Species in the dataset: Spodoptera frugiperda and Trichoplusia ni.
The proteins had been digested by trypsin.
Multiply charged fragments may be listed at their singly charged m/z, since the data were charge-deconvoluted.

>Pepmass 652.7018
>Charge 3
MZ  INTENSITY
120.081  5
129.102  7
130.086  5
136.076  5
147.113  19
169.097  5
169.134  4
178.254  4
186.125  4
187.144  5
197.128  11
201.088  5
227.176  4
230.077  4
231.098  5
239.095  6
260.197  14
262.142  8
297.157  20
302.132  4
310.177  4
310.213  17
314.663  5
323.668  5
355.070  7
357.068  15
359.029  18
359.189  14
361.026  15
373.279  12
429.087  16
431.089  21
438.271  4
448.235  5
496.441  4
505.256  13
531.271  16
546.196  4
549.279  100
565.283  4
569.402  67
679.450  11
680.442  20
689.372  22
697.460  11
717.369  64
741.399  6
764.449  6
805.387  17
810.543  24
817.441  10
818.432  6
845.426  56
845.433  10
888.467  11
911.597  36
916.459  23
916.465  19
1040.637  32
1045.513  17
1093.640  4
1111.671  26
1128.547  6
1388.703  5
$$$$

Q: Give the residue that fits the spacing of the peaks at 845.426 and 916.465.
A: gap=71.039; residue=alanine (A); residue mass=71.037

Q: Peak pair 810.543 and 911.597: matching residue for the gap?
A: The difference is 101.054, which corresponds to threonine (T), residue mass 101.048.

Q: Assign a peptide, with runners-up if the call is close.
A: RSGFTPAQAETLQPVLIK
Confidence: firm, 99%

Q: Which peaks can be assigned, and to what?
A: 120.081 immonium F | 129.102 y1-H2O | 130.086 y1-NH3 | 147.113 y1 | 169.097 PA internal | 169.134 PV-CO internal | 187.144 y3(2+) | 197.128 PV internal | 201.088 AE internal | 227.176 LI internal | 231.098 ET internal | 260.197 y2 | 297.157 PAQ internal | 310.213 PVL internal | 314.663 b6-H2O(2+) | 323.668 b6(2+) | 359.189 b7(2+) | 373.279 y3 | 438.271 LQPV internal | 448.235 b4 | 531.271 b5-H2O | 549.279 b5 | 569.402 y5 | 680.442 y6-NH3 | 689.372 a7 | 697.460 y6 | 717.369 b7 | 810.543 y7 | 845.426 b8 | 888.467 a9 | 911.597 y8 | 916.465 b9 | 1040.637 y9 | 1045.513 b10 | 1111.671 y10 | 1128.547 b11-H2O

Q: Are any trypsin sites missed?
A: Cleavage did not occur after R1; the total is 1.

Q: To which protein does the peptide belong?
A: EIF-2-alpha kinase activator GCN1 (LOC113504678, A0A7E5WRW0, Trichoplusia ni), residues 456 to 473.

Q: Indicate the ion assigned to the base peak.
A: At m/z 549.279 the ion is b5, which denotes the first 5 residues (RSGFT), charge 1+.

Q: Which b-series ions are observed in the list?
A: b4, b5, b6, b7, b8, b9 and b10.